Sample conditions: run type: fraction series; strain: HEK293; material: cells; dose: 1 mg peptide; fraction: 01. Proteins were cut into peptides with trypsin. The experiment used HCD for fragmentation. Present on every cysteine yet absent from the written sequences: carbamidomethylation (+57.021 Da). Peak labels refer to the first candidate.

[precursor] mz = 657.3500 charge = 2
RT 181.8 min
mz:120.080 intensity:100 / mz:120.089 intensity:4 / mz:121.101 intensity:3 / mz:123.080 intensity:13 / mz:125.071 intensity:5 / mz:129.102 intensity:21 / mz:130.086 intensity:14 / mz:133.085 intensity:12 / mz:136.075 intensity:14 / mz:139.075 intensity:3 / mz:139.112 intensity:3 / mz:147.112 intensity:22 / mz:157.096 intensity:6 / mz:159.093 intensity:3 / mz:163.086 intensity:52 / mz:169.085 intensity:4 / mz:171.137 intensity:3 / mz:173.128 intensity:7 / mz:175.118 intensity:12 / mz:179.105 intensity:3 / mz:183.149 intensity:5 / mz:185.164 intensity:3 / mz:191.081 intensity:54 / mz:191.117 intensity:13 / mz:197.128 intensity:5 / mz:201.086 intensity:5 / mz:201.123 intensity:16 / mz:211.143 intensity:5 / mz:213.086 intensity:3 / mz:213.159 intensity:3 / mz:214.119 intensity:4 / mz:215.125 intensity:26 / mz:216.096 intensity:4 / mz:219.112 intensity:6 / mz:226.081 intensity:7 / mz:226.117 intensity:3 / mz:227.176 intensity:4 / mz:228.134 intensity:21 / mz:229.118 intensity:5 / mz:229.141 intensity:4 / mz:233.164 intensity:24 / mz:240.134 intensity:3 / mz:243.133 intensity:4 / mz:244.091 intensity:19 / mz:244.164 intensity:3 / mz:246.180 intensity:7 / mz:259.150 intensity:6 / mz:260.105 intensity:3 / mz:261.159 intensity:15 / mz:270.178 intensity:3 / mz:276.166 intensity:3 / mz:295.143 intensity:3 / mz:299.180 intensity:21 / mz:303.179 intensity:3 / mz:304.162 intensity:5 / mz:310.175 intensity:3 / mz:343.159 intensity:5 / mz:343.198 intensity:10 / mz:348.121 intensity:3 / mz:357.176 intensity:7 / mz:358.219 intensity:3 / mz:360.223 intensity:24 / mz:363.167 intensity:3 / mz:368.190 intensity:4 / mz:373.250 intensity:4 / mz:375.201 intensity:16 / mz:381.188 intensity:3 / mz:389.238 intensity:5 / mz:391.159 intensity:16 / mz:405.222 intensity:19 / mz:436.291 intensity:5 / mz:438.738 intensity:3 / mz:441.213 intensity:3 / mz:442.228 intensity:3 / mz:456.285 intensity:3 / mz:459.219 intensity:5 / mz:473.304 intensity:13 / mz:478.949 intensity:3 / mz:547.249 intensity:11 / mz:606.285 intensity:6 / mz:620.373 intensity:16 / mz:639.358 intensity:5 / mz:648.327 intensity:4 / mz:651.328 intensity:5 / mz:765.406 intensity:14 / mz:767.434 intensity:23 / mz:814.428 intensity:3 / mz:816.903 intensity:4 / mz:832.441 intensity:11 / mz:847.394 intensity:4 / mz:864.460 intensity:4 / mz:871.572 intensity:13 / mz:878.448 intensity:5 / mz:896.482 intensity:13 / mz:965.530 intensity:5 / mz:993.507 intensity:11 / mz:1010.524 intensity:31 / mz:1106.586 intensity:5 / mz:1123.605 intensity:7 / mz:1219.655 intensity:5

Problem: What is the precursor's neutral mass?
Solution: Evaluating 2 × (m/z − 1.00728) gives 1312.685 Da.

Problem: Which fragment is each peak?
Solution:
immonium F	120.08
b1	191.08
a1	163.09
y8	1010.52
int. FL-CO	233.16
y3	360.22
y6	767.43
y1	147.11
y1-H2O	129.10
int. LN	228.13
int. NE	244.09
int. NEF	391.16
int. FLN	375.20
y5	620.37
int. FL	261.16
y1-NH3	130.09
y7	896.48
y4	473.30
b4	547.25
y8-NH3	993.51
y3-NH3	343.20
int. LNE	357.18
y2	246.18
int. NE-H2O	226.08
y9	1123.61
b2	304.16
y9-NH3	1106.59
int. NE-CO	216.10
int. NV	214.12
y4-NH3	456.29
a2	276.17
int. FF	295.14

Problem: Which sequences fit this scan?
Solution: [Carbamyl]-FLNEFFLNVK
Match probability: 90%
Next best: none in contention

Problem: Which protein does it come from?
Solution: Cysteine--tRNA ligase, cytoplasmic (CARS1, P49589), residues 458 to 467.

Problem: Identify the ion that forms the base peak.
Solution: m/z 120.080 = immonium F; the immonium ion of phenylalanine.

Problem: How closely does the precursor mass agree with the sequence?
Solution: The calculated m/z comes out at 657.3481, for an error of +2.9 ppm.